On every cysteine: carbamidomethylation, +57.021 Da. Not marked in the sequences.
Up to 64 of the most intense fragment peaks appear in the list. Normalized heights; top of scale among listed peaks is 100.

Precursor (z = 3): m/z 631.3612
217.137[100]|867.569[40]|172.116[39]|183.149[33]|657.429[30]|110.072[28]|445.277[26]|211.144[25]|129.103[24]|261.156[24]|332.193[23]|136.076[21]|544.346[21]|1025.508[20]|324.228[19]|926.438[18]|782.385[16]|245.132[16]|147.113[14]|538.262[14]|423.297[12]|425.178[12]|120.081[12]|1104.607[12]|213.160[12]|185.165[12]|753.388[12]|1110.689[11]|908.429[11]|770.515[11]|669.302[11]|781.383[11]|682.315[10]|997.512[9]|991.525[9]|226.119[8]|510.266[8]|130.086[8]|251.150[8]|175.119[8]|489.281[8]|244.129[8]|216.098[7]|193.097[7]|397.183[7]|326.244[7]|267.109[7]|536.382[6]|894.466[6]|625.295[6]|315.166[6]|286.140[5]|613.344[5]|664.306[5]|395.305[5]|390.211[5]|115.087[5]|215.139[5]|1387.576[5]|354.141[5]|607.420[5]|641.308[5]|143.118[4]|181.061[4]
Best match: MIASEHLSGVPLLVLANK
Assignment confidence: 99%
Close rivals: -
PTMs: none; Molecular formula: C85H146N22O24S; Calculated mass: 1891.0601 Da; Share of listed intensity explained: 72%; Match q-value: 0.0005; Taxon: Spodoptera frugiperda; Precursor neutral mass: 1891.062 Da
Interpreted peaks:
217.137[100] [a2]|867.569[40] [y8]|172.116[39] [unassigned]|183.149[33] [int(PL-28)]|657.429[30] [y6]|110.072[28] [Imm-H]|445.277[26] [y4]|211.144[25] [int(PL)]|129.103[24] [y1-18]|261.156[24] [y2]|332.193[23] [y3]|136.076[21] [unassigned]|544.346[21] [y5]|1025.508[20] [b10]|324.228[19] [int(PLL)]|926.438[18] [b9]|782.385[16] [b7]|245.132[16] [b2]|147.113[14] [y1]|538.262[14] [unassigned]|423.297[12] [int(VPLL)]|425.178[12] [int(ASEH)]|120.081[12] [unassigned]|1104.607[12] [unassigned]|213.160[12] [int(LV)]|185.165[12] [int(LV-28)]|753.388[12] [unassigned]|1110.689[11] [y11]|908.429[11] [b9-18]|770.515[11] [y7]|669.302[11] [b6]|781.383[11] [unassigned]|682.315[10] [unassigned]|997.512[9] [a10]|991.525[9] [unassigned]|226.119[8] [unassigned]|510.266[8] [unassigned]|130.086[8] [y1-17]|251.150[8] [int(HL)]|175.119[8] [unassigned]|489.281[8] [unassigned]|244.129[8] [y2-17]|216.098[7] [unassigned]|193.097[7] [unassigned]|397.183[7] [unassigned]|326.244[7] [int(LLV)]|267.109[7] [int(EH)]|536.382[6] [int(PLLVL)]|894.466[6] [unassigned]|625.295[6] [unassigned]|315.166[6] [y3-17]|286.140[5] [unassigned]|613.344[5] [unassigned]|664.306[5] [unassigned]|395.305[5] [unassigned]|390.211[5] [unassigned]|115.087[5] [unassigned]|215.139[5] [unassigned]|1387.576[5] [unassigned]|354.141[5] [int(SEH)]|607.420[5] [int(PLLVLA)]|641.308[5] [a6]|143.118[4] [unassigned]|181.061[4] [unassigned]

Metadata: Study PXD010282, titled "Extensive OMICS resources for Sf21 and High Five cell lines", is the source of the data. The study's record names Spodoptera frugiperda and Trichoplusia ni. Sample conditions: strain: Sf21; material: cells; extract: tryptic peptides, high pH reversed-phase prefractionated; method: MaxQuant Andromeda peak list, HCD FTMS. Digestion of the proteins employed trypsin. Fragments with a clear isotope pattern were recalculated as singly charged ions.